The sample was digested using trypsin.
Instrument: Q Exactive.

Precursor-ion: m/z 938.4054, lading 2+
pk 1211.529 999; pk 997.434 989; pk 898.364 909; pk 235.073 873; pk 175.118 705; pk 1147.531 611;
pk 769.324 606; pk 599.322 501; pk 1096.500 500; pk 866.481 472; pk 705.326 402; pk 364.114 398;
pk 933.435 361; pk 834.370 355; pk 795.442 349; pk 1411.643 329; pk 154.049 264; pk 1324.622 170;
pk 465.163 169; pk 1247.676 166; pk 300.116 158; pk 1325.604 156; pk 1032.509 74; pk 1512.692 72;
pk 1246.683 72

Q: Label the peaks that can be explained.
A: 175.118 -> y1+, 769.324 -> y6+, 898.364 -> y7+, 997.434 -> y8+, 1096.500 -> y9+, 1211.529 -> y10+, 1324.622 -> y11+, 1411.643 -> y12+, 1512.692 -> y13+, 235.073 -> b2+, 364.114 -> b3+, 465.163 -> b4+, 705.326 -> y6-CH4SO+, 834.370 -> y7-CH4SO+, 933.435 -> y8-CH4SO+, 1032.509 -> y9-CH4SO+, 1147.531 -> y10-CH4SO+, 300.116 -> b3-CH4SO+

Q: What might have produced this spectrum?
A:
1) SM[+15.9949]ETSLDVVEGM[+15.9949]QFDR: 0.99

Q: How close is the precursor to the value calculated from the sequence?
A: Calculation gives m/z 938.4086, hence an error of -3.4 ppm.

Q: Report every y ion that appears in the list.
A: y1, y6, y7, y8, y9, y10, y11, y12 and y13.